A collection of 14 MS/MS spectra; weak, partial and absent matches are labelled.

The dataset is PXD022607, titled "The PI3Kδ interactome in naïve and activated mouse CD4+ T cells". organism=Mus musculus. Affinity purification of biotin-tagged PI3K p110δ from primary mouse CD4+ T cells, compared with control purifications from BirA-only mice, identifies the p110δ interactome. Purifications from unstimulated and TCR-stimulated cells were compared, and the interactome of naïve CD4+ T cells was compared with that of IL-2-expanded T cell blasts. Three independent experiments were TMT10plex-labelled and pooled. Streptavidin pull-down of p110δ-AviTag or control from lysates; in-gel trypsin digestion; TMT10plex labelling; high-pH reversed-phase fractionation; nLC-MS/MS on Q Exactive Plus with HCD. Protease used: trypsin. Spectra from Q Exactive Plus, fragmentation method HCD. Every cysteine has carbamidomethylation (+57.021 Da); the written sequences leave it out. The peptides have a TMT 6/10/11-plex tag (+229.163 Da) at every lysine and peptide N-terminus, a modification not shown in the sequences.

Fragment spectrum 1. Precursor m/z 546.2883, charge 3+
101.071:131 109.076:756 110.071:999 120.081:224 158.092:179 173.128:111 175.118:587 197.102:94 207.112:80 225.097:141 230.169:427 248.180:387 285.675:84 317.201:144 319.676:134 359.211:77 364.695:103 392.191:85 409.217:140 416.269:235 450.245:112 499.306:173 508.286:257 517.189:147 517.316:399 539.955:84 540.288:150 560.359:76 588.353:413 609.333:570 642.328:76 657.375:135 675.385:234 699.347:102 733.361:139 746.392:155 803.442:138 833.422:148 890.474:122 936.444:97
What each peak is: 175.118 = y1 +R; 409.217 = y3 +SF; 508.286 = y4 +V; 609.333 = y5 +T; 746.392 = y6 +H; 833.422 = y7 +S; 317.201 = b1 +S; 416.269 = b2 +V; 517.316 = b3 +T; 588.353 = b4 +A; 675.385 = b5 +S; 803.442 = b6 +Q; 890.474 = b7 +S; 158.092 = y1-NH3; 392.191 = y3-NH3; 364.695 = y6-H2O^2; 499.306 = b3-H2O; 657.375 = b5-H2O; 560.359 = a4; 539.955 = prec-H2O^3; 540.288 = prec-NH3^3; 197.102 = internal SH-CO; 225.097 = internal SH; 101.071 = imm. Q; 110.071 = imm. H; 120.081 = imm. F; 230.169 = whole tag
Possible sequences:
#1 SVTASQSHTVSFR via the M+1 peak: 99%

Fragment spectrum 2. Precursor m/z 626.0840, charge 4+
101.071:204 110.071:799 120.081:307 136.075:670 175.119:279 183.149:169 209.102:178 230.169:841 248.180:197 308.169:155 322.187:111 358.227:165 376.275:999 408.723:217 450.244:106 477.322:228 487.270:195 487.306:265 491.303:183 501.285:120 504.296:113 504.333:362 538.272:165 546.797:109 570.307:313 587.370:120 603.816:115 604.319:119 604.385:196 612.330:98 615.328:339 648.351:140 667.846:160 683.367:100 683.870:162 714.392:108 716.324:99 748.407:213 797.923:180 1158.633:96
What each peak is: 376.275 = y1 +K; 504.333 = y2 +Q; 603.816 = y8^2; 358.227 = b1 +Q; 487.270 = b2 +E; 615.328 = b3 +Q; 714.392 = b4 +V; 683.367 = b11^2; 487.306 = y2-NH3; 587.370 = y3-CH4SO; 308.169 = internal VAH; 101.071 = imm. Q; 110.071 = imm. H; 230.169 = whole tag; 604.319 = y8^2 isotope; 683.870 = b11^2 isotope
Possible sequences:
#1 QEQVTTAVAHAVEQQM(ox)QK via the M+1 peak: 90%

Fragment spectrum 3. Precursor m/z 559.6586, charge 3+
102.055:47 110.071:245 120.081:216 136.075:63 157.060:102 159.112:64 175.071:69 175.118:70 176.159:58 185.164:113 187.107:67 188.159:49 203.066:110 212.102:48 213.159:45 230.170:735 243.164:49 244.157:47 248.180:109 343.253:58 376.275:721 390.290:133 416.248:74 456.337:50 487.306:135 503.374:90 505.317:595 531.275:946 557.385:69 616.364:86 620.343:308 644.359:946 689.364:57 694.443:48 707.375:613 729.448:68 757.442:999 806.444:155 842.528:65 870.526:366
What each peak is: 376.275 = y1 +K; 505.317 = y2 +E; 620.343 = y3 +D; 707.375 = y4 +S; 806.444 = y5 +V; 416.248 = b1 +W; 531.275 = b2 +D; 644.359 = b3 +I; 757.442 = b4 +L; 870.526 = b5 +L; 487.306 = y2-H2O; 244.157 = y2-H2O^2; 689.364 = y4-H2O; 616.364 = a3; 729.448 = a4; 842.528 = a5; 159.112 = internal VS-CO; 175.071 = internal SD-CO; 185.164 = internal LV-CO; 187.107 = internal VS; 203.066 = internal SD; 213.159 = internal LV; 102.055 = imm. E; 230.170 = whole tag
Possible sequences:
#1 WDILLVSDEK via the M+1 peak: 99%

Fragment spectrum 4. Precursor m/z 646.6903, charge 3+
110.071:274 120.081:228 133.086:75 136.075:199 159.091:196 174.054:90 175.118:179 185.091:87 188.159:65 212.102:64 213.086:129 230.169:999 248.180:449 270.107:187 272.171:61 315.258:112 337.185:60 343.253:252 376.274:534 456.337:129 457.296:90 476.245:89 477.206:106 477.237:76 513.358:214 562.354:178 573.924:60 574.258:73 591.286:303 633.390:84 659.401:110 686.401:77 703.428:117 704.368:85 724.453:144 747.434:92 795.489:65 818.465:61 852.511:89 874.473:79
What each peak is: 175.118 = y1 +R; 591.286 = y4 +PW(diox)T; 704.368 = y5 +I; 874.473 = y7 +GL; 343.253 = b1 +L; 456.337 = b2 +L; 513.358 = b3 +G; 724.453 = b5 +PN; 795.489 = b6 +A; 852.511 = b7 +G; 477.206 = y3-NH3; 574.258 = y4-NH3; 315.258 = a1; 270.107 = internal GPD; 159.091 = imm. W; 230.169 = whole tag
Possible sequences:
#1 LLGPNAGPDGLIPW(diox)TR: 85%

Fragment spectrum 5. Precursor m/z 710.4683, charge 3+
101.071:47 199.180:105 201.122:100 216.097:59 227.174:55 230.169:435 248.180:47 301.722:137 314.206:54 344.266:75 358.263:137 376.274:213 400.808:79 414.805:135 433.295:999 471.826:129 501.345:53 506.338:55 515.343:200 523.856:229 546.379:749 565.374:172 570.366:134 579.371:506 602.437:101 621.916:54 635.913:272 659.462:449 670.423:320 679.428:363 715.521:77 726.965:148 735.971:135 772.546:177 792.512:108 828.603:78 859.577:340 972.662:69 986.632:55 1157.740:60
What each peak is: 376.274 = y1 +K; 602.437 = y3 +LI; 301.722 = y3^2; 715.521 = y4 +L; 358.263 = y4^2; 972.662 = y6 +TR; 1157.740 = y8 +GQ; 579.371 = y8^2; 679.428 = y10^2 +TV; 570.366 = y8-H2O^2; 670.423 = y10-H2O^2; 101.071 = imm. Q; 230.169 = whole tag
Possible sequences:
#1 GLIRTTVGQTRLLIK via the M+2 peak: 30%

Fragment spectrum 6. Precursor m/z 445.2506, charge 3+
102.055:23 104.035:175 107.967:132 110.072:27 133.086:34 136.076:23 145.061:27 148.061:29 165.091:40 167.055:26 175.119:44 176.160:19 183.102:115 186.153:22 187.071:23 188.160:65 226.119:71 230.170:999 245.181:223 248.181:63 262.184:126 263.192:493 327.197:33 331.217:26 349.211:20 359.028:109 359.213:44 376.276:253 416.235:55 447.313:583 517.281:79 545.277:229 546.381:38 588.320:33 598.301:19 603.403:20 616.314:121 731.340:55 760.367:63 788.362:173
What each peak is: 376.276 = y1 +K; 447.313 = y2 +A; 546.381 = y3 +V; 603.403 = y4 +G; 359.213 = b1 +E; 416.235 = b2 +G; 545.277 = b3 +E; 616.314 = b4 +A; 731.340 = b5 +N(deam); 788.362 = b6 +G; 598.301 = b4-H2O; 331.217 = a1; 517.281 = a3; 588.320 = a4; 760.367 = a6; 102.055 = imm. E; 230.170 = whole tag
Possible sequences:
#1 EGEAN(deam)GVAK: 90%

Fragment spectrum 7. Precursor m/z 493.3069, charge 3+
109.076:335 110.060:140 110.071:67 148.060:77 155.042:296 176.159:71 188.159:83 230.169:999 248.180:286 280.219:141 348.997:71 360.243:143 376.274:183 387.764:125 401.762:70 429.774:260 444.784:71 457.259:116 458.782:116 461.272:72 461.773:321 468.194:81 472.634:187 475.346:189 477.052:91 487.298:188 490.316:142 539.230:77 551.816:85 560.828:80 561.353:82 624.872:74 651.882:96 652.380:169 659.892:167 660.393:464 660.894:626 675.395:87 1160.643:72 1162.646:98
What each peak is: 376.274 = y1 +K; 490.316 = y2 +N; 561.353 = y3 +A; 675.395 = y4 +N; 401.762 = b3^2 +KSQ; 458.782 = b4^2 +N; 487.298 = prec-NH3^3; 230.169 = whole tag
Possible sequences:
#1 KSQNANK via the M+1 peak: 75%

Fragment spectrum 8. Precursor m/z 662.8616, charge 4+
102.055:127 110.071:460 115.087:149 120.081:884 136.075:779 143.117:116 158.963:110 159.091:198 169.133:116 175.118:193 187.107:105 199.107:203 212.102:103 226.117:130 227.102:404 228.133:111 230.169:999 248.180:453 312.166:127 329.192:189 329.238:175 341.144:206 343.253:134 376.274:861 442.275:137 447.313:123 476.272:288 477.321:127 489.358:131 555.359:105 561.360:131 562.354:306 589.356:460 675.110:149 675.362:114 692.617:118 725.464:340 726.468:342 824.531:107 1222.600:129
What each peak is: 175.118 = y1 +R; 329.192 = y3 +GP; 442.275 = y4 +I; 555.359 = y5 +L; 725.464 = y7 +GL; 824.531 = y8 +V; 329.238 = b1 +V; 476.272 = b2 +M(ox); 589.356 = b3 +I; 312.166 = y3-NH3; 561.360 = a3; 341.144 = internal PQD; 102.055 = imm. E; 120.081 = imm. F; 136.075 = imm. Y; 230.169 = whole tag; 726.468 = y7 isotope
Possible sequences:
#1 VM(ox)IPQDEYPEINFVGLLIGPR via the M+3 peak: 90%

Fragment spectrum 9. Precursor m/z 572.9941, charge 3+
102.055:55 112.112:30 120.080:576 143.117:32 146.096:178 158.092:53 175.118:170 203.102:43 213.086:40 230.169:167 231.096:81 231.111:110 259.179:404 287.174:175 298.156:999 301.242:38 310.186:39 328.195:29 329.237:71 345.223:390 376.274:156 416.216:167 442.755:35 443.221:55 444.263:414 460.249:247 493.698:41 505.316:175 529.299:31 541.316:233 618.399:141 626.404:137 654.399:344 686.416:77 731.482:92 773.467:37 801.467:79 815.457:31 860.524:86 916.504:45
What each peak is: 175.118 = y1 +R; 345.223 = y3 +GI; 460.249 = y4 +N(deam); 686.416 = y6 +LL; 815.457 = y7 +E; 916.504 = y8 +T; 329.237 = b1 +V; 444.263 = b2 +D; 541.316 = b3 +P; 654.399 = b4 +L; 801.467 = b5 +F; 158.092 = y1-NH3; 328.195 = y3-NH3; 443.221 = y4-NH3; 301.242 = a1; 626.404 = a4; 773.467 = a5; 203.102 = internal TE-CO; 213.086 = internal DP; 231.096 = internal TE; 102.055 = imm. E; 120.080 = imm. F; 230.169 = whole tag
Possible sequences:
#1 VDPLFTELLN(deam)GIR: 99%

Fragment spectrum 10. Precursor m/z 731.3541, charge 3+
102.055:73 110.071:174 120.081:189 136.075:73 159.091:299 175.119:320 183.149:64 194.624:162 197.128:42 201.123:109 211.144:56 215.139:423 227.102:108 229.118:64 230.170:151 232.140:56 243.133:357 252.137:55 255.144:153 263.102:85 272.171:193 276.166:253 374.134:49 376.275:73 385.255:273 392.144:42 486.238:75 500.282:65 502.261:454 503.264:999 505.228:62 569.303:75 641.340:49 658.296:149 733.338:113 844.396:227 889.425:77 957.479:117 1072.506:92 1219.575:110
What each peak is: 175.119 = y1 +R; 194.624 = y3^2 +GR; 503.264 = y4 +N(deam); 252.137 = y4^2; 505.228 = b2 +DC; 733.338 = b4 +ID; 889.425 = b6 +VG; 486.238 = y4-NH3; 102.055 = imm. E; 159.091 = imm. W; 230.170 = whole tag
Possible sequences:
#1 DCIDVGWWEGELN(deam)GRR: 35%
#2 DCIDVGWWEGELNGRR via the M+1 peak: 30%
The 1 Da shift has two readings: isotope or deamidation.

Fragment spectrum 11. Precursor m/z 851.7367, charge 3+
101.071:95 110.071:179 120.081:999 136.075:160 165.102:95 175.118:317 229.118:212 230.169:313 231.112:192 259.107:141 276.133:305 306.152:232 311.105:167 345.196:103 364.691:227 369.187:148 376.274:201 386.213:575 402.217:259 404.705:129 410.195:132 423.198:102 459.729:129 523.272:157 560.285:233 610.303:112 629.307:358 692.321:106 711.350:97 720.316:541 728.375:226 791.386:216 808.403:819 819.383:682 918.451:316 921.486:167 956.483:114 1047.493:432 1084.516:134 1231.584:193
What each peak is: 175.118 = y1 +R; 386.213 = y3 +PN; 523.272 = y4 +H; 610.303 = y5 +S; 711.350 = y6 +T; 808.403 = y7 +P; 404.705 = y7^2; 921.486 = y8 +L; 1084.516 = y9 +M(diox); 1231.584 = y10 +F; 345.196 = b1 +D; 560.285 = b3 +NT; 720.316 = b4 +C; 819.383 = b5 +V; 918.451 = b6 +V; 1047.493 = b7 +E; 369.187 = y3-NH3; 692.321 = a4; 791.386 = a5; 229.118 = internal VE; 276.133 = internal FQ; 311.105 = internal FM(diox); 423.198 = internal FQF; 101.071 = imm. Q; 110.071 = imm. H; 120.081 = imm. F; 230.169 = whole tag
Possible sequences:
#1 DNTCVVEFQFM(diox)LPTSHPNR: 90%

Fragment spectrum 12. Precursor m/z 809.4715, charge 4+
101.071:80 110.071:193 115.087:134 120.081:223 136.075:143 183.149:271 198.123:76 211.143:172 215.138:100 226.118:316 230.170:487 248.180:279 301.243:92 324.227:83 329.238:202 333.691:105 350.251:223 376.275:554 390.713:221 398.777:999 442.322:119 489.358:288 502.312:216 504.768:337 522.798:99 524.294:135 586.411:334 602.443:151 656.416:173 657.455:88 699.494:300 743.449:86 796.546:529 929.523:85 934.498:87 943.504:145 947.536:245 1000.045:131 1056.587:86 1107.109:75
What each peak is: 376.275 = y1 +K; 489.358 = y2 +L; 602.443 = y3 +L; 699.494 = y4 +P; 350.251 = y4^2; 796.546 = y5 +P; 398.777 = y5^2; 329.238 = b1 +V; 442.322 = b2 +L; 656.416 = b4 +VD; 743.449 = b5 +S; 943.504 = b15^2; 1000.045 = b16^2 +L; 1056.587 = b17^2 +L; 1107.109 = b18^2 +T; 934.498 = b15-H2O^2; 301.243 = a1; 183.149 = internal PL-CO; 198.123 = internal PQ-CO; 211.143 = internal PL; 215.138 = internal TL; 226.118 = internal PQ; 324.227 = internal PLL; 101.071 = imm. Q; 230.170 = whole tag
Possible sequences:
#1 VLVDSLVDDDRTLQSLLTPQPPLLK via the M+1 peak: 98%

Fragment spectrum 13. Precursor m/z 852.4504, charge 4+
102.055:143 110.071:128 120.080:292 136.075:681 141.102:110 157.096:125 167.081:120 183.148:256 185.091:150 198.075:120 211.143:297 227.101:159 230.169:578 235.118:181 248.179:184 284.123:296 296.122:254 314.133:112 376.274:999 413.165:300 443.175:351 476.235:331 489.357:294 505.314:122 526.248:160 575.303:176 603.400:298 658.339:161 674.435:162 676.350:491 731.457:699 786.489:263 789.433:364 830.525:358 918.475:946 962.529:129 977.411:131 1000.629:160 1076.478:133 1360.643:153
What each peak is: 376.274 = y1 +K; 489.357 = y2 +L; 603.400 = y3 +N; 674.435 = y4 +A; 731.457 = y5 +G; 830.525 = y6 +V; 1000.629 = y8 +GI; 476.235 = b2 +MD; 575.303 = b3 +V; 676.350 = b4 +T; 789.433 = b5 +I; 918.475 = b6 +E; 1360.643 = b10; 658.339 = b4-H2O; 157.096 = internal VG; 167.081 = internal PS-H2O; 183.148 = internal PL-CO; 185.091 = internal PS; 211.143 = internal PL; 227.101 = internal EP; 284.123 = internal PAD; 296.122 = internal EPS-H2O; 314.133 = internal EPS; 413.165 = internal PADE; 443.175 = internal EPSE; 526.248 = internal PADEL; 102.055 = imm. E; 120.080 = imm. F; 136.075 = imm. Y; 230.169 = whole tag
Possible sequences:
#1 MDVTIEPSEEPLFPADELYGIVGANLK via the M+1 peak: 99%

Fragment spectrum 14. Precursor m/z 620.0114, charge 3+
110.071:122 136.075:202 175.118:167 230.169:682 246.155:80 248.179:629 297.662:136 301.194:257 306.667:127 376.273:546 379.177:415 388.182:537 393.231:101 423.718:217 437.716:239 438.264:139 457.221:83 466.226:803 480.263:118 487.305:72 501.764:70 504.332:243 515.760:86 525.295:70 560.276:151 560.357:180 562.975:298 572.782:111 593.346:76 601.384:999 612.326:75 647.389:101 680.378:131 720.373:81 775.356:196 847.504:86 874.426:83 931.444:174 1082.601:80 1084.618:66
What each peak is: 376.273 = y1 +K; 504.332 = y2 +Q; 601.384 = y3 +P; 301.194 = y3^2; 438.264 = b2 +AH; 525.295 = b3 +S; 612.326 = b4 +S; 306.667 = b4^2; 775.356 = b5 +M(diox); 388.182 = b5^2; 874.426 = b6 +V; 437.716 = b6^2; 931.444 = b7 +G; 466.226 = b7^2; 515.760 = b8^2 +V; 572.782 = b9^2 +N; 487.305 = y2-NH3; 297.662 = b4-H2O^2; 379.177 = b5-H2O^2; 457.221 = b7-H2O^2; 110.071 = imm. H; 230.169 = whole tag
Possible sequences:
#1 AHSSM(diox)VGVNLPQK: 90%